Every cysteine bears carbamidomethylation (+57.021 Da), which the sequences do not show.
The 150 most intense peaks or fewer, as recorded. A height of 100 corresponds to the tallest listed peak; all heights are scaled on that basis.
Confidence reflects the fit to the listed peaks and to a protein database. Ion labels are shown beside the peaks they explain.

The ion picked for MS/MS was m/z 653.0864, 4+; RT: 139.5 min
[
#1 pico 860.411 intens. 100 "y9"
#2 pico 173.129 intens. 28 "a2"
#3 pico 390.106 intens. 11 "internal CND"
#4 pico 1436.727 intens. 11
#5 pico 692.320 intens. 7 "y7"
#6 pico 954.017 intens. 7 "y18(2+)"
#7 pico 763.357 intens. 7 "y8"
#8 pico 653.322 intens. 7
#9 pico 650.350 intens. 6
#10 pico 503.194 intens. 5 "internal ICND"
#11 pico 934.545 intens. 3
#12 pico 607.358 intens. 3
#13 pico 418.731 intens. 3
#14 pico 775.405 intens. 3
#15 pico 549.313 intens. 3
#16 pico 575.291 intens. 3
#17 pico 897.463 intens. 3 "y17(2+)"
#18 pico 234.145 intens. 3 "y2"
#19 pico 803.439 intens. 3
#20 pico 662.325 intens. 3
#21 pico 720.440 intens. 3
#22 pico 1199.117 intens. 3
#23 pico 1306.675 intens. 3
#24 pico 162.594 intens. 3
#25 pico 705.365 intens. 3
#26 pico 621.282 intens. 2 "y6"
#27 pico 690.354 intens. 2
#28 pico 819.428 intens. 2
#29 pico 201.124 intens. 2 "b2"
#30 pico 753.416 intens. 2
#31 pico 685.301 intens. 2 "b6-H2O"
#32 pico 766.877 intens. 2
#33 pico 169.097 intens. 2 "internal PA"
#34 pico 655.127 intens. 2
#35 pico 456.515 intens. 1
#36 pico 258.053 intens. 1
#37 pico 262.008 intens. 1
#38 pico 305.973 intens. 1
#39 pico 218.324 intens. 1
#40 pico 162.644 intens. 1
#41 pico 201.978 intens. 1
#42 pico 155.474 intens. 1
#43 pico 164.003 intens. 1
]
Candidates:
1. SICNDILDVLDKHLIPAANSGESK: 90%
Modified residues: only the fixed ones | Chemical formula: C111H185N31O39S | Theoretical neutral mass: 2608.3167 Da | Error: -0.1 ppm | Share of listed intensity explained: 69% | Cleavages seen: 8 of 23 | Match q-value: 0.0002 | Measured neutral mass: 2608.316 Da

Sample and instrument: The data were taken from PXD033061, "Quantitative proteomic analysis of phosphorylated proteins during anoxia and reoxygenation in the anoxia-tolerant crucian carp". This sample is of Carassius carassius origin. Sample details: material: brain; extract: phosphopeptides (TiO2 enrichment). Digestion of the proteins employed trypsin. Acquisition was done on Q Exactive.